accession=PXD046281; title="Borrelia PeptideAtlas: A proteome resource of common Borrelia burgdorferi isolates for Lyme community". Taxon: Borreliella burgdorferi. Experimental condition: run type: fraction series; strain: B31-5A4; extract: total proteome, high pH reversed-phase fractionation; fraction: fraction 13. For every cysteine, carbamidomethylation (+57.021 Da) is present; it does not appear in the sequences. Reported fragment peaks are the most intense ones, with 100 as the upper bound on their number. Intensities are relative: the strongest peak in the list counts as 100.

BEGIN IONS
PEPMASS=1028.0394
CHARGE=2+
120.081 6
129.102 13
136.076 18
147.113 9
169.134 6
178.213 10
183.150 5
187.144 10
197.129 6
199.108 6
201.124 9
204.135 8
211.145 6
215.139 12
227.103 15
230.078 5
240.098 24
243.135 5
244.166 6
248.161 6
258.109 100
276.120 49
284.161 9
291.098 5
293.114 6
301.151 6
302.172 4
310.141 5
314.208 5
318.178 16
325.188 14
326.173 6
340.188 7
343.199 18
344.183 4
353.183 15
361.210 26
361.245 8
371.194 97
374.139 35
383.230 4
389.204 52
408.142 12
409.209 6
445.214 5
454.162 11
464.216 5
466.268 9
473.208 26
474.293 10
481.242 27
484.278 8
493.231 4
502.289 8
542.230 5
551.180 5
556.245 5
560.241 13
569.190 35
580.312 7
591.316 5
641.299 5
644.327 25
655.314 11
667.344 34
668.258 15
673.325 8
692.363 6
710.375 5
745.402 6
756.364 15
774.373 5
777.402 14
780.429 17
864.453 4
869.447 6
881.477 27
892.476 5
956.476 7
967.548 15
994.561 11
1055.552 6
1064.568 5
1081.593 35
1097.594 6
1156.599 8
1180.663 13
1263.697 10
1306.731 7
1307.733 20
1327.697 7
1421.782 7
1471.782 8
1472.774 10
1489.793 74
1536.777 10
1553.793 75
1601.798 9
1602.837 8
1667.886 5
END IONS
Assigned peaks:
147.113 → y1
204.135 → y2
318.178 → y3
481.242 → y4
580.312 → y5
667.344 → y6
780.429 → y7
881.477 → y8
994.561 → y9
1081.593 → y10
1180.663 → y11
1327.697 → y12
1553.793 → y14
777.402 → y14(2+)
276.120 → b3
389.204 → b4
502.289 → b5
129.102 → y1-H2O
301.151 → y3-NH3
464.216 → y4-NH3
864.453 → y8-NH3
1064.568 → y10-NH3
1263.697 → y12-CH4SO
1489.793 → y14-CH4SO
1536.777 → y14-NH3
745.402 → y14-CH4SO(2+)
258.109 → b3-H2O
371.194 → b4-H2O
484.278 → b5-H2O
710.375 → b7-H2O
956.476 → b9-H2O
1156.599 → b11-H2O
361.210 → a4
474.293 → a5
183.150 → internal IP-CO
187.144 → internal TI-CO
197.129 → internal TI-H2O
199.108 → internal PE-CO
201.124 → internal SL
211.145 → internal IP
215.139 → internal TI
227.103 → internal PE
284.161 → internal STI-H2O
302.172 → internal STI
340.188 → internal IPE
374.139 → internal PEM(+15.99)
473.208 → internal PEM(+15.99)V
560.241 → internal PEM(+15.99)VS
673.325 → internal PEM(+15.99)VSL
136.076 → imm Y
First choice: SSTIIPEM(+15.99)VSLTISVYNGK
Reliability: near certain, 99%
Other possibilities: -
Mods: oxidation on M8
Monoisotopic mass: 2054.0606 Da
Precursor error: +1.8 ppm
Explained intensity: 68%
Backbone bonds with an ion: 15 of 18